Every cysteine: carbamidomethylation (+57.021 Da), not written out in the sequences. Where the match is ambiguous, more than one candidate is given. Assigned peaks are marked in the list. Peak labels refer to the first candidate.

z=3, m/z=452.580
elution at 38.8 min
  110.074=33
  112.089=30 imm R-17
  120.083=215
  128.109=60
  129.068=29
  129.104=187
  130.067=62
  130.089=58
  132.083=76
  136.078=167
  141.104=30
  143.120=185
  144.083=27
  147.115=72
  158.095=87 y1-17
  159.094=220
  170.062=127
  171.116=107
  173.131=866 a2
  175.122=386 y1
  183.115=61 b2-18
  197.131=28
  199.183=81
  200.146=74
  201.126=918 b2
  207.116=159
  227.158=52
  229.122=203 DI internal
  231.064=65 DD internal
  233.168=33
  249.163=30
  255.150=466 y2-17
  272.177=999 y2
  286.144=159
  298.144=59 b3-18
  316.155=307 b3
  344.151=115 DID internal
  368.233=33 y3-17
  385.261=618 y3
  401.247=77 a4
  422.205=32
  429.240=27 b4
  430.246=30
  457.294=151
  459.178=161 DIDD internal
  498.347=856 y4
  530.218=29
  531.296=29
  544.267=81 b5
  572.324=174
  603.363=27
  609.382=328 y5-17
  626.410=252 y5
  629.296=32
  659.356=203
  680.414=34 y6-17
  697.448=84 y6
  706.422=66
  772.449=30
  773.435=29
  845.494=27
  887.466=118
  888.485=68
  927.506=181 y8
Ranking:
1. TVDIDDAQILPR (secure, 99%)
Mods: none | Bonds covered: 10 of 11 | From protein: Ral GTPase-activating protein subunit alpha-1 (RALGAPA1, Q6GYQ0) | Protein positions: 754-765

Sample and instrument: The sample was sourced from Homo sapiens. The proteins underwent trypsin digestion. Fragmentation used: HCD.